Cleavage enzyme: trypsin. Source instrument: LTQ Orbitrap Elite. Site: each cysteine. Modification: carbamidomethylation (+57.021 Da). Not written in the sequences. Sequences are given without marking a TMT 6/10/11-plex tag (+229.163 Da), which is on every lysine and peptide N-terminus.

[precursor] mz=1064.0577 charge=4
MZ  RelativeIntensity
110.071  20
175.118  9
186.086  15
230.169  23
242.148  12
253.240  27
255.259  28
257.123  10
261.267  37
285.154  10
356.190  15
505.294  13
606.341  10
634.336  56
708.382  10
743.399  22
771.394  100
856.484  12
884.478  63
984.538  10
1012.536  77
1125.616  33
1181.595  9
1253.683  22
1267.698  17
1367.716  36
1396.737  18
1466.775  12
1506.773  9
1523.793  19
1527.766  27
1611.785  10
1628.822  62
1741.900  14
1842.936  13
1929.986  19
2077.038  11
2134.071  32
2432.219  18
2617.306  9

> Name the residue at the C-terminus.
R, arginine.

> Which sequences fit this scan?
FQEHLQLQNVGINAANIGFSTLTMESDKFICIR
Reliability: 99%

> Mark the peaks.
y1 175.118
y5 708.382
y8 1267.698
y9 1396.737
y10 1527.766
y11 1628.822
y12 1741.900
y13 1842.936
y14 1929.986
y15 2077.038
y16 2134.071
y19 2432.219
y21 2617.306
b2 505.294
b3 634.336
b4 771.394
b5 884.478
b6 1012.536
b7 1125.616
b8 1253.683
b9 1367.716
b10 1466.775
b11 1523.793
y11-NH3 1611.785
b11-NH3 1506.773
a3 606.341
a4 743.399
a5 856.484
a6 984.538
internal NA 186.086
internal LQ 242.148
internal NAA 257.123
internal GIN 285.154
internal LQN 356.190
imm H 110.071
tag ion 230.169

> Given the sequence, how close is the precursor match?
The m/z calculates to 1064.0617, so the error is -3.8 ppm.